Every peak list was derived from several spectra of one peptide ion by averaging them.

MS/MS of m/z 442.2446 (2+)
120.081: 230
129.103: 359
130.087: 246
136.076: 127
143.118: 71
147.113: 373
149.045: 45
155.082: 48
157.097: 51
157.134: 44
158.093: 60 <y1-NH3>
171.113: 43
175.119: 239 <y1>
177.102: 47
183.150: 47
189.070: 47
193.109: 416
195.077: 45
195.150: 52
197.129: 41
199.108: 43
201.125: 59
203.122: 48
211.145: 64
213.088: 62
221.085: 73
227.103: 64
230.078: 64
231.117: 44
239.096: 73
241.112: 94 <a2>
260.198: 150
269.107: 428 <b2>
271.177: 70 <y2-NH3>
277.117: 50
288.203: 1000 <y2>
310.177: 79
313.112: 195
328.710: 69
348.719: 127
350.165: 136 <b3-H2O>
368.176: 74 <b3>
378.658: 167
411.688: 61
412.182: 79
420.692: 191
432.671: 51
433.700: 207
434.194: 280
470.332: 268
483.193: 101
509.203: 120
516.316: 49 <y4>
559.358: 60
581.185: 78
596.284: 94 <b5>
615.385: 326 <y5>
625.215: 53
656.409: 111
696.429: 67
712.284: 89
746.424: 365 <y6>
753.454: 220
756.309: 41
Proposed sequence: HMVIDLR (confidence 99%)
PTMs: none | Share of listed intensity explained: 33% | Bonds covered: 5 of 6 | Protein: Inner membrane transport protein YqeG (yqeG, P63340) | Organism: Escherichia coli | Order not fixed by the main ion series: I4-D5

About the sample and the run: The sample was obtained from Escherichia coli. The method of fragmentation was HCD.